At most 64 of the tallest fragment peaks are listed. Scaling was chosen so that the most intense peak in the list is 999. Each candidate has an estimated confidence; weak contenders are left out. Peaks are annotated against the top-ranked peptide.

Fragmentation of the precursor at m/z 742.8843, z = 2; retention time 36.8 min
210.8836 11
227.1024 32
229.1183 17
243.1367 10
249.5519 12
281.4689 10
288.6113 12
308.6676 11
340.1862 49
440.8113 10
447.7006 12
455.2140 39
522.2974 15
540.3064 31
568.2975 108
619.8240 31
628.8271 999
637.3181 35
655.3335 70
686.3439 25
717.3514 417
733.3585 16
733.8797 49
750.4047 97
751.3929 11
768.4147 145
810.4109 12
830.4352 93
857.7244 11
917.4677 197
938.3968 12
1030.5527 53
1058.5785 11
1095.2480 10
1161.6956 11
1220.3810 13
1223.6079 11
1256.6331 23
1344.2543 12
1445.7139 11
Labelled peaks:
717.3514  y6
830.4352  y7
917.4677  y8
1030.5527  y9
628.8271  y11++
686.3439  y12++
229.1183  b2
455.2140  b4
568.2975  b5
655.3335  b6
768.4147  b7
1223.6079  b11
619.8240  y11-H2O++
637.3181  b6-H2O
750.4047  b7-H2O
540.3064  a5
733.8797  parent-H2O++
227.1024  int. PE
340.1862  int. PEL
Hits:
  LDPELSLPETQSR 0.99
Monoisotopic mass: 1483.7518 Da
Cleavages seen: 7 of 12
Observed mass: 1483.754 Da
Order not shown by the fragments: P3-E4, P8-Q11, S12-R13

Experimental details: Sample conditions: run type: standard. Fragmented by HCD. The peptides are synthetic standards.